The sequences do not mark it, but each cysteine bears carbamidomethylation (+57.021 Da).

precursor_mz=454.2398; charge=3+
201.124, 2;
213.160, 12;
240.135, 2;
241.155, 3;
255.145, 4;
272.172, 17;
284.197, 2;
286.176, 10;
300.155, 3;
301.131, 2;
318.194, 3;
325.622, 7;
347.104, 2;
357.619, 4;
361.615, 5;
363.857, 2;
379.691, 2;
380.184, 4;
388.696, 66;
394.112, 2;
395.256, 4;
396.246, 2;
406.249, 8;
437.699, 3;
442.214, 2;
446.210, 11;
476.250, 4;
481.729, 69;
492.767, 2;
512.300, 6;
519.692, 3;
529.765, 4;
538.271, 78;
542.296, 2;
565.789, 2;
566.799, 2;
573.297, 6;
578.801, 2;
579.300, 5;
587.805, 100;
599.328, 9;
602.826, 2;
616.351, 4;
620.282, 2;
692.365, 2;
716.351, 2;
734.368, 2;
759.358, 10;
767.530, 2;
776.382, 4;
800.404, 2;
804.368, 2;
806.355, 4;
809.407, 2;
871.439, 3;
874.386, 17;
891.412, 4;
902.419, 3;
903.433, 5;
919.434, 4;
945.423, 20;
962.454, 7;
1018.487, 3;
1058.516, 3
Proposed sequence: SVVLADCSTRPR
Confidence: very high, 99%
Molecular formula: C55H97N19O19S | Calculated mass: 1359.6929 Da | Error: +3.4 ppm | Matched intensity: 80% | Backbone bonds with an ion: 7 of 11 | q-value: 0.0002 | Protein's organism: Galleria mellonella | Precursor neutral mass: 1359.698 Da
Fragment assignments: y2 = 272.172, y5 = 616.351, y6 = 776.382, y6++ = 388.696, y7 = 891.412, y7++ = 446.210, y8 = 962.454, y8++ = 481.729, y9++ = 538.271, y10++ = 587.805, b3 = 286.176, y2-NH3 = 255.145, y4-NH3 = 512.300, y5-NH3 = 599.328, y6-NH3 = 759.358, y6-H2O++ = 379.691, y6-NH3++ = 380.184, y7-NH3 = 874.386, y7-NH3++ = 437.699, y8-NH3 = 945.423, y9-NH3 = 1058.516, y10-H2O++ = 578.801, internal-VL = 213.160, internal-VLA = 284.197, internal-LAD = 300.155, internal-ADC = 347.104

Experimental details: Origin (species): Galleria mellonella. Sample conditions: material: saliva; time: larva; medium: beeswax. The protease used was trypsin. Instrument used: Q Exactive HF.